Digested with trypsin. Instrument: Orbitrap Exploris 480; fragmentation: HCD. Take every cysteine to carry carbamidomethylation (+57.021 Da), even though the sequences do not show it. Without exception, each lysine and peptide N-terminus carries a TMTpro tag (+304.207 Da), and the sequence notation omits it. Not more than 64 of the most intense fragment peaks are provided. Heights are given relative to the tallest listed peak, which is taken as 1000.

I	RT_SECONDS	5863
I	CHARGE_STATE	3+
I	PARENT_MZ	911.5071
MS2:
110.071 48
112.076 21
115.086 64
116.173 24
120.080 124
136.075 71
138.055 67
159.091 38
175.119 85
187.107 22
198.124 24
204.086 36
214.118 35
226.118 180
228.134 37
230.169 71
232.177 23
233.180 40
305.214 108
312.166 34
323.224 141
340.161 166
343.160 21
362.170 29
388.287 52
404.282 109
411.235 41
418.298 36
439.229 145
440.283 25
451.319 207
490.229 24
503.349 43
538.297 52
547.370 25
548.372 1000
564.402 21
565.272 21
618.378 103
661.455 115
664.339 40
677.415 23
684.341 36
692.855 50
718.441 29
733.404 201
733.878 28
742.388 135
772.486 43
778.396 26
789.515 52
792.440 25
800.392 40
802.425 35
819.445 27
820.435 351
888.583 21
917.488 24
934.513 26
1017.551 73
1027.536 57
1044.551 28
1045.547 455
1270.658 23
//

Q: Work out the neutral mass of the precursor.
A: 2731.499 Da, which is the difference m/z − 1.00728 multiplied by 3.

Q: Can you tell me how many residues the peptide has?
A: Residues: 19.

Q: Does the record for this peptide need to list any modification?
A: Yes (deamidation on N3 and deamidation on N4).

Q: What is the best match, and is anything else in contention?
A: VVN[Deamidated]N[Deamidated]SPQPQNVVFDVQIPK - very high

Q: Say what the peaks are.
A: 120.080 (Imm-F), 198.124 (int. PQ-CO), 214.118 (int. NV), 226.118 (int. PQ), 228.134 (int. VQ), 305.214 (whole tag), 340.161 (int. PQN), 343.160 (int. DVQ), 362.170 (int. VFD), 404.282 (b1), 439.229 (int. PQNV), 451.319 (y1), 490.229 (int. FDVQ), 503.349 (b2), 538.297 (int. PQNVV), 548.372 (y2), 565.272 (int. PQPQN), 618.378 (b3), 661.455 (y3), 664.339 (int. PQPQNV), 733.404 (b4), 772.486 (y4-NH3), 789.515 (y4), 792.440 (a5), 802.425 (b5-H2O), 820.435 (b5), 888.583 (y5), 917.488 (b6), 1017.551 (a7), 1027.536 (b7-H2O), 1045.547 (b7), 1270.658 (b9)

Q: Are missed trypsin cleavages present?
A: It has none.

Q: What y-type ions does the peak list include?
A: y1, y2, y3, y4 and y5.

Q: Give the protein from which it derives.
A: Inter-alpha-trypsin inhibitor heavy chain H2 (ITIH2, P19823), residues 94 to 112.

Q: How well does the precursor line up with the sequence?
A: Taking 911.5087 as the calculated m/z, the error equals -1.7 ppm.